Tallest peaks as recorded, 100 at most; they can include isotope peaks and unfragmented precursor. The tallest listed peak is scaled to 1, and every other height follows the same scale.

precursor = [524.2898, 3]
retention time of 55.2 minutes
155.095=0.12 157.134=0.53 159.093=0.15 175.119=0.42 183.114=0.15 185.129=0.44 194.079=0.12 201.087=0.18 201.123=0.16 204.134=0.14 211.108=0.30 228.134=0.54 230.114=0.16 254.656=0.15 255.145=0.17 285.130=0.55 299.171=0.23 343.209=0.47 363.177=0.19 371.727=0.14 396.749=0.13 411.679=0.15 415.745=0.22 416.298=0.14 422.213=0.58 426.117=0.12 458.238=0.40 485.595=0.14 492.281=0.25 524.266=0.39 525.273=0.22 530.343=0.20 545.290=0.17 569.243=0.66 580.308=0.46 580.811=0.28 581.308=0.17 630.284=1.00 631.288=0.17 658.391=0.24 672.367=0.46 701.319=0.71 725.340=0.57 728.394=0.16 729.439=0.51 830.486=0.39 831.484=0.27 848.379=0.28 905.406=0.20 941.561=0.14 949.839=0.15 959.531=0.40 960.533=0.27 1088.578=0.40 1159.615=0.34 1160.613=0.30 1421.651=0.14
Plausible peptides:
1) VQALAEETAQNLKR 99%
Modifications: none | Calculated mass: 1569.8475 Da | Precursor mass error: +0.1 ppm | Intensity explained: 38% | Bonds covered: 11 of 13 | Source protein: Exocyst complex component 8 (Exoc8, Q6PGF7) | Residues: 44-57 | Species: Mus musculus
Ions assigned: 175.119: y1; 211.108: b2-NH3; 228.134: b2; 299.171: b3; 415.745: y7++; 416.298: y3; 530.343: y4; 580.308: y10++; 580.811: y10++ isotope; 581.308: y10++ 2nd isotope; 658.391: y5; 672.367: y12++; 729.439: y6; 830.486: y7; 831.484: y7 isotope; 959.531: y8; 960.533: y8 isotope; 1088.578: y9; 1159.615: y10; 1160.613: y10 isotope

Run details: Sampled organism(s): Mus musculus. Proteins were subjected to digestion with trypsin. Fragment spectra were generated by HCD and measured on Orbitrap Exploris 480.